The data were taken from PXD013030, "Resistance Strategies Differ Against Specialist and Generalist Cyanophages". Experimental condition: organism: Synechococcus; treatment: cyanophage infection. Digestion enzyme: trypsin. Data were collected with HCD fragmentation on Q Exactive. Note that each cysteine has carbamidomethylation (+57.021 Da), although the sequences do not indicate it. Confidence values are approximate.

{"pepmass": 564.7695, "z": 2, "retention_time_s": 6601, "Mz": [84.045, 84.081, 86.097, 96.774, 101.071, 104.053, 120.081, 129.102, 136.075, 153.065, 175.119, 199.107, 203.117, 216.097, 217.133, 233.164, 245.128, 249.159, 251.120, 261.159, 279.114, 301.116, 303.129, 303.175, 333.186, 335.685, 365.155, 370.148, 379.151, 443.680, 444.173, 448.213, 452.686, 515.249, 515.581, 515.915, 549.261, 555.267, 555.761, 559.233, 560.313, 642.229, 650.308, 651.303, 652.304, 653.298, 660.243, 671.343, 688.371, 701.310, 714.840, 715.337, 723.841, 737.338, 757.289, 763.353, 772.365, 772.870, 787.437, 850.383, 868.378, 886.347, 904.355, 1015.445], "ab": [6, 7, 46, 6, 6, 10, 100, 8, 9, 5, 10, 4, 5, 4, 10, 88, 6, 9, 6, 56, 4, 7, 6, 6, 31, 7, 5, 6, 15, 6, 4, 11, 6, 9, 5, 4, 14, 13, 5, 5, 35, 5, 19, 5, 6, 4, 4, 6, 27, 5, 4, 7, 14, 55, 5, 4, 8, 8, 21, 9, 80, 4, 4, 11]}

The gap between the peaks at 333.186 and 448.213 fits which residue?
The residue mass of asparagine (N) with deamidation is 115.027, which matches the gap of 115.027.

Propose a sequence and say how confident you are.
LFMSTTN(deam)GTR
ID confidence: very strong, 99%

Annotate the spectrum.
86.10 immonium L/I
104.05 immonium M
120.08 immonium F
175.12 y1
233.16 a2
251.12 FM-CO internal
261.16 b2
279.11 FM internal
333.19 y3
448.21 y4
549.26 y5
555.76 precursor-H2O^2
650.31 y6
737.34 y7
868.38 y8
1015.45 y9